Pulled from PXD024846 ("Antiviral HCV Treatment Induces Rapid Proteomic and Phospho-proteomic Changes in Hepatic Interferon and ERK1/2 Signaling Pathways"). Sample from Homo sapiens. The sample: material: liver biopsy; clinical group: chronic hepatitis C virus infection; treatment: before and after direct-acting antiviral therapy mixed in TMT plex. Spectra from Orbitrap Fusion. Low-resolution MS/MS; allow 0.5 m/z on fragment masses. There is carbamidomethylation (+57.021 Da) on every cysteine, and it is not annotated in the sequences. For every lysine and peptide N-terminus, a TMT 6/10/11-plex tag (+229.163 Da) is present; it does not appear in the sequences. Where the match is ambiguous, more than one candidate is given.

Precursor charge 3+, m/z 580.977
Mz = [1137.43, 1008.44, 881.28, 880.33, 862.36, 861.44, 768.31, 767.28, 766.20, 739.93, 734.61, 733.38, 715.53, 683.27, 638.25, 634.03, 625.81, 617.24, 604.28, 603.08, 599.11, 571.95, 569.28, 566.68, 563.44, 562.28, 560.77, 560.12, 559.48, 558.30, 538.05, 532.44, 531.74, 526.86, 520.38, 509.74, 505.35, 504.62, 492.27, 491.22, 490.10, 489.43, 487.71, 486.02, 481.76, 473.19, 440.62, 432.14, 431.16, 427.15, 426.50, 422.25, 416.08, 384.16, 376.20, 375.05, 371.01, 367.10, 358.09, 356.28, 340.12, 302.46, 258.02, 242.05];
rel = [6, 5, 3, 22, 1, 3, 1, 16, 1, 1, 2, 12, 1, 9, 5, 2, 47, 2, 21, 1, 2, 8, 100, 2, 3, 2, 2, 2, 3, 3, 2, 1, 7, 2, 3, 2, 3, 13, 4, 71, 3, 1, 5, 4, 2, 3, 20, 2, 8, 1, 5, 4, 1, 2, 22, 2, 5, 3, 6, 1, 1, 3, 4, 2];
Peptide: S(ph)IQEIQELDK (prob. 99%)
Modified residues: phosphorylation on S1; Calculated mass: 1739.9112 Da; Bonds covered: 7 of 9; From protein: Rho GDP-dissociation inhibitor 1 (ARHGDIA, P52565); Position in protein: 34-43; Organism: Homo sapiens; Neutral mass: 1739.909 Da; Residues whose order the peaks leave open: S1-Q3
Marked peaks: 367.10 is y4 2+ | 376.20 is y1 | 422.25 is y5-H2O 2+ | 431.16 is y5 2+ | 440.62 is b5 2+ | 473.19 is y2-H2O | 487.71 is y6 2+ | 491.22 is y2 | 504.62 is b6 2+ | 520.38 is b7-H3PO4 2+ | 569.28 is b7 2+ | 604.28 is y3 | 625.81 is b8 2+ | 638.25 is b3 | 683.27 is b9 2+ | 733.38 is y4 | 767.28 is b4 | 768.31 is b4 isotope | 861.44 is y5 | 880.33 is b5 | 881.28 is b5 isotope | 1008.44 is b6 | 1137.43 is b7